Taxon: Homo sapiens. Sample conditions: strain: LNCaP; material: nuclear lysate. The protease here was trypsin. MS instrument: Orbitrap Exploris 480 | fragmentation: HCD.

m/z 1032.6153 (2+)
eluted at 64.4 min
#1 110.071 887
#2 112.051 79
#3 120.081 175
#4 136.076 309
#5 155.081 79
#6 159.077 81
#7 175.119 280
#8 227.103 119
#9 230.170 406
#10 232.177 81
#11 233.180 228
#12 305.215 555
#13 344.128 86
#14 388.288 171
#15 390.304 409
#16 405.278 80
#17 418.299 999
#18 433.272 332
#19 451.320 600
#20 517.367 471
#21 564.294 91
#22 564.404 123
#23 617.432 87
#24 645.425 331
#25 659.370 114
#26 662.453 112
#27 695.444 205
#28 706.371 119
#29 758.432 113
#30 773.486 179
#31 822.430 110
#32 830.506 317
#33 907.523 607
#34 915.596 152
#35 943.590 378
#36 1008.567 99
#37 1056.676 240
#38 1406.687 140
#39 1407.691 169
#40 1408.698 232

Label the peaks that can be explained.
y(1)	451.320
y(2)	564.404
y(3)	695.444
y(5)	907.523
y(6)	1008.567
b(1)	418.299
b(2)	517.367
b(3)	645.425
b(4)	773.486
b(5)	830.506
b(6)	943.590
b(7)	1056.676
a(1)	390.304
a(3)	617.432
a(6)	915.596
internal PDM	344.128
intact tag	305.215

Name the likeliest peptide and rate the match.
(+304.21)-LVQQGLLTPDMLK(+304.21)
Certainty: 99%

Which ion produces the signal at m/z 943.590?
mz=943.590; ion=b(6); description=the first 6 residues (LVQQGL), charge 1+

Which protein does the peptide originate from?
ATP-dependent RNA helicase SUPV3L1, mitochondrial (SUPV3L1, Q8IYB8), residues 737 to 749.

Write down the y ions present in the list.
y1, y2, y3, y5 and y6.